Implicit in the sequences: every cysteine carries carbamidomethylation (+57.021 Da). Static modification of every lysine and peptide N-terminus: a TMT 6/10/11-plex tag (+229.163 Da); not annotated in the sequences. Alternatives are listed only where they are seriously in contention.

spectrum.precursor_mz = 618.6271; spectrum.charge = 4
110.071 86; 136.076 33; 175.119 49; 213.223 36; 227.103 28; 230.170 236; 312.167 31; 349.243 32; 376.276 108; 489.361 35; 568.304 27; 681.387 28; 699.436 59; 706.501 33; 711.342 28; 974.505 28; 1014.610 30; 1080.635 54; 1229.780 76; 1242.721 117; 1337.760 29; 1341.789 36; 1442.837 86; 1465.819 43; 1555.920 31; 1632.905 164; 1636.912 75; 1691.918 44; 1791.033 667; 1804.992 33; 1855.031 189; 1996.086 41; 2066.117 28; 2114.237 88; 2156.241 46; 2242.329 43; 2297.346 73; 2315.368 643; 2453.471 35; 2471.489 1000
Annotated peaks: 230.170 -> whole tag, 376.276 -> y1, 699.436 -> y4-NH3, 1014.610 -> b7, 1229.780 -> y9, 1242.721 -> b9, 1341.789 -> b10, 1442.837 -> b11, 1555.920 -> b12, 2471.489 -> parent
Leading candidate: GAGGQGKLDVTILSPSRK 0.90
Modified residues: only the fixed ones | Chemical formula: C100[13C]12H194N27[15N]3O31 | Calculated mass: 2470.4840 Da | Matched intensity: 39% | Backbone bonds with an ion: 6 of 17 | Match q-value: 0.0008 | From protein: Filamin-B (FLNB, O75369) | Taxon: Homo sapiens | Neutral mass: 2470.479 Da

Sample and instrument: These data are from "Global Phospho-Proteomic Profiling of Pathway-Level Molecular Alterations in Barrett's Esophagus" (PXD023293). This sample is of Homo sapiens origin. Recorded for this sample: material: esophageal biopsy; multiplexed: Barrett's esophagus, paired adjacent normal and non-Barrett's control biopsies. Digested with trypsin. The mass spectrometer was Q Exactive HF-X. Peaks come from MaxQuant's processed lists, in which most multiply charged fragments are given as 1+.